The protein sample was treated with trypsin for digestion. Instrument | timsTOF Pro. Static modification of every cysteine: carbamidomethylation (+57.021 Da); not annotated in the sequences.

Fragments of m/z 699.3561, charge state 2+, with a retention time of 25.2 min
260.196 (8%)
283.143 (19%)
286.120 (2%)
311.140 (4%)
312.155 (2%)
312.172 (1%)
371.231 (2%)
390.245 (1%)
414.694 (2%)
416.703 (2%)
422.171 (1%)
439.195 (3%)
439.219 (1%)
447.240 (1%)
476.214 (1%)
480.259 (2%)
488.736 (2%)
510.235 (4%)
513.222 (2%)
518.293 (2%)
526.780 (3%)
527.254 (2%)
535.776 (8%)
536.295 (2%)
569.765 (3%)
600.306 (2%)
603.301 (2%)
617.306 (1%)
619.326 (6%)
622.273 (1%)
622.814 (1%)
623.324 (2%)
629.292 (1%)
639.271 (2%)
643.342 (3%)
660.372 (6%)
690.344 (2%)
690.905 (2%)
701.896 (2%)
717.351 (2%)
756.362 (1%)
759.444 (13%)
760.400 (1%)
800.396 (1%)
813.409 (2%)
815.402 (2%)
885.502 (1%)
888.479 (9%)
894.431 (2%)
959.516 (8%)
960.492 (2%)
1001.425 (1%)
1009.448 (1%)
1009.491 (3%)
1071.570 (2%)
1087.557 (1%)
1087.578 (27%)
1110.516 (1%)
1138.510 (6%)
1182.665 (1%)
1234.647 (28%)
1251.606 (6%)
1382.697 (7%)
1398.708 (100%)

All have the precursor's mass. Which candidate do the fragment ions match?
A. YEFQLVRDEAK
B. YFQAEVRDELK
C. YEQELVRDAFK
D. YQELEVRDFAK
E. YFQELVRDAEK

B
Number of matched b and y ions: 2 for A, 17 for B, 2 for C, 2 for D and 7 for E.

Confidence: 99%
Fragment annotation: 260.196 -> y2, 283.143 -> a2, 311.140 -> b2, 371.231 -> y3-H2O, 422.171 -> b3-NH3, 439.195 -> b3, 439.219 -> b7-NH3²⁺, 476.214 -> int(FQAE), 480.259 -> y8²⁺, 510.235 -> b4, 535.776 -> y9-NH3²⁺, 569.765 -> b9²⁺, 617.306 -> b10-H2O²⁺, 639.271 -> b5, 643.342 -> y5-NH3, 660.372 -> y5, 690.344 -> precursor-H2O²⁺, 759.444 -> y6, 888.479 -> y7, 894.431 -> b7, 959.516 -> y8, 1009.491 -> b8, 1087.578 -> y9, 1110.516 -> a9, 1138.510 -> b9, 1234.647 -> y10, 1251.606 -> b10